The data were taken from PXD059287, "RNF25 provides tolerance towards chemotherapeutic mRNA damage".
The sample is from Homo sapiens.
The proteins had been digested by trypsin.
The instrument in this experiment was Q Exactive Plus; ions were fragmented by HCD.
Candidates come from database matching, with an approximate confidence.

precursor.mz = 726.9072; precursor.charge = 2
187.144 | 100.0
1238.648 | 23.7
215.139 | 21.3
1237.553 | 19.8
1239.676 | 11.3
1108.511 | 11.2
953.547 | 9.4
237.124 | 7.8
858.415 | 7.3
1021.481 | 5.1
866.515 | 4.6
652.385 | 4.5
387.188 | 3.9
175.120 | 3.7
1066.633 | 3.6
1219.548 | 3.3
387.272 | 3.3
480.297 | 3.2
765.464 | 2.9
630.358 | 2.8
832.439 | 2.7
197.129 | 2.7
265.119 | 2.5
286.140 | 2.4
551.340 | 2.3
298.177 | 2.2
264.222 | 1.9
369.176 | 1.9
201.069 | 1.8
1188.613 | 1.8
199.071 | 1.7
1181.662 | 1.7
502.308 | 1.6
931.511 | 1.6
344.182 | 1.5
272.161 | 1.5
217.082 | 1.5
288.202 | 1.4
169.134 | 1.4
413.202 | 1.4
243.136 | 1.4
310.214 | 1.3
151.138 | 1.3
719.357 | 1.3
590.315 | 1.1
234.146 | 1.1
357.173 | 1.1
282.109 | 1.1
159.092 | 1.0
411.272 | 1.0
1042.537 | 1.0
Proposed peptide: TIGDLSTLTASEIK[Label:2H(4)]
Estimated confidence: high
Alternative assignments: none
PTMs: a SILAC label on K14 | Formula: C62H105[2H]4N15O24 | Precursor error: -1.5 ppm | Organism: Homo sapiens | Residues whose order the peaks leave open: T1-I2, S11-E12
Fragment ions: 151.138 y1, 187.144 a2, 197.129 b2-18, 199.071 int SE-18, 215.139 b2, 217.082 int SE, 243.136 int EI, 264.222 y2, 272.161 b3, 286.140 int IGD, 369.176 b4-18, 387.188 b4, 480.297 y4, 551.340 y5, 652.385 y6, 765.464 y7, 866.515 y8, 953.547 y9, 1042.537 b11-18, 1066.633 y10, 1181.662 y11